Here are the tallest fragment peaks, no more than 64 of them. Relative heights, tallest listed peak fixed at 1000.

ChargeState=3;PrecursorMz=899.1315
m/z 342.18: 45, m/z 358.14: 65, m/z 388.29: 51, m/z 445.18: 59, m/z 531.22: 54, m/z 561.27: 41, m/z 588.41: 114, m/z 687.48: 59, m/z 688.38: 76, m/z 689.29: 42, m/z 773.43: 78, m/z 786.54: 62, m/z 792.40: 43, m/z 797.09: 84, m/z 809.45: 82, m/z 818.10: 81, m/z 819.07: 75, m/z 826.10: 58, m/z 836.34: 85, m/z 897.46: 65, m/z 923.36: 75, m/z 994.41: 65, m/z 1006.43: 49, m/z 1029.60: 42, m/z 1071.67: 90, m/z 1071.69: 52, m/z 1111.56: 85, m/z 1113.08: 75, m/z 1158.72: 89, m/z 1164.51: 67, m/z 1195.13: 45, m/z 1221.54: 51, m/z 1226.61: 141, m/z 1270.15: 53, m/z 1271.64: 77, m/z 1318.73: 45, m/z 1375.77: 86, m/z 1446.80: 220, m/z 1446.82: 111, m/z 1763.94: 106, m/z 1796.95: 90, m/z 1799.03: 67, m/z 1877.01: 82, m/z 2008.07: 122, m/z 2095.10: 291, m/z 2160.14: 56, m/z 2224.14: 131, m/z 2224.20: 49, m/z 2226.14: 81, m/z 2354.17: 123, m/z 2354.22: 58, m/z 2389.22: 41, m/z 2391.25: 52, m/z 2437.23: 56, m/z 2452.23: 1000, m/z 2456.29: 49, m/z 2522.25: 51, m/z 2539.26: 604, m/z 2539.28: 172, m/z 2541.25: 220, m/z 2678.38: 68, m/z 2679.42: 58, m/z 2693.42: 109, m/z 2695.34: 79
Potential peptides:
1) GVSPMESMLM[+15.9949]AVAGC[+57.0215]SGIDVVSILKK | 0.90
2) GVSPMESM[+15.9949]LMAVAGC[+57.0215]SGIDVVSILKK | 0.05
These differ only in where the modification sits.
Mods: oxidation on M10 and carbamidomethylation on C15
Formula: C114H199N29O37S4
Error: +9.7 ppm
Explained intensity: 55%
Backbone bonds with an ion: 17 of 25
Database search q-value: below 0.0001
Protein: OsmC family peroxiredoxin (D1632_04230, A0A3M7LFE2)
Species: Chryseobacterium nematophagum
Residues whose order the peaks leave open: G1-V2, P4-M5, M10-A11, G17-D19, S22-I23, L24-K26
Explained peaks, taking the likeliest candidate: 388.29 is y3+; 588.41 is y5+; 687.48 is y6+; 786.54 is y7+; 1071.69 is y10+; 1158.72 is y11+; 1318.73 is y12+; 1375.77 is y13+; 688.38 is y13++; 1446.80 is y14+; 773.43 is y15++; 1763.94 is y17+; 1877.01 is y18+; 2008.07 is y19+; 2095.10 is y20+; 2224.14 is y21+; 2452.23 is y23+; 1226.61 is y23++; 2539.26 is y24+; 1270.15 is y24++; 2160.14 is y21-CH4SO+; 2522.25 is y24-NH3+; 358.14 is int. PME; 445.18 is int. SPME

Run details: This sample is of Chryseobacterium nematophagum origin. Experimental condition: material: culture supernatant (secreted proteins); time: overnight culture; extract: TCA precipitation. The protein sample was treated with trypsin for digestion. Instrument = timsTOF HT.